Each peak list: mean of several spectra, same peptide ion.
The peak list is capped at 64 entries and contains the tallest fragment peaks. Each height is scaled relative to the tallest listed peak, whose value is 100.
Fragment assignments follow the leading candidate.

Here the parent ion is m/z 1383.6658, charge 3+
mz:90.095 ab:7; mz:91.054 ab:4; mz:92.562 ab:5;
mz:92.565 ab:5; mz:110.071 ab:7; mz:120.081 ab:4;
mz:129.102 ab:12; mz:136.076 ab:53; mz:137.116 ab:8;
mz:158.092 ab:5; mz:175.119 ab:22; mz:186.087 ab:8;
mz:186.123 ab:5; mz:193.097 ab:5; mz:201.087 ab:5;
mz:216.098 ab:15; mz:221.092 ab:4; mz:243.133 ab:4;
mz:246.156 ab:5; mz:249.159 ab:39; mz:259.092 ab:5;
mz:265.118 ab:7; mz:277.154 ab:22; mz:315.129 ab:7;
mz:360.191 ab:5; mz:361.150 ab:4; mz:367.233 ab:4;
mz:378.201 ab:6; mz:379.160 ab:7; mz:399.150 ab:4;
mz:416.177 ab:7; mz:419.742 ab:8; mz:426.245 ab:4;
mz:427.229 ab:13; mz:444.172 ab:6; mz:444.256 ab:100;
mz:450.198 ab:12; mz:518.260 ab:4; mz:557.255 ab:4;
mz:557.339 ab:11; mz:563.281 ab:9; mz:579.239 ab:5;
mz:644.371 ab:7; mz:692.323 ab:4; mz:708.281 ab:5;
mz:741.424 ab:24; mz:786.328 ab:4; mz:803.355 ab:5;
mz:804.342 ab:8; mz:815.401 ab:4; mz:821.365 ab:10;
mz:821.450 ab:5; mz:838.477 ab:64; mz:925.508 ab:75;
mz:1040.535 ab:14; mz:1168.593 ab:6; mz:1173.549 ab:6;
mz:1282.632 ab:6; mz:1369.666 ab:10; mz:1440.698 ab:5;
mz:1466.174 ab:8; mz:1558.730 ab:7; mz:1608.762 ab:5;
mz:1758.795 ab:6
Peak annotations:
mz,ion
444.256,y4
925.508,y9
838.477,y8
136.076,imm(Y)
249.159,a2
741.424,y7
277.154,b2
175.119,y1
216.098,internal TN
1040.535,y10
427.229,y4-17
450.198,internal YTNA
557.339,y5
1369.666,y13
821.365,b7
563.281,b5
804.342,b7-17
419.742,y8^2
186.087,internal NA
1466.174,y28^2
644.371,y6
416.177,internal TNAE
265.118,internal YT
315.129,internal NAE
1558.730,y30^2
379.160,internal YTN
444.172,internal NAEE
378.201,b3
1168.593,y11
1282.632,y12
1758.795,y17
201.087,internal AE
821.450,y8-17
803.355,b7-18
186.123,internal GK
360.191,b3-18
158.092,y1-17
1440.698,y14
246.156,y2
259.092,internal EE
426.245,y4-18
692.323,b6
243.133,internal EL
120.081,imm(F)
361.150,internal YTN-18
Peptide candidates:
- IYTNAEELVGKPFRDLGEVSGDSCQASNQDSPPSIPTAR	0.99
PTMs: none | Share of listed intensity explained: 86%

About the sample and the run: The sample derives from Escherichia coli. Fragmentation technique: HCD.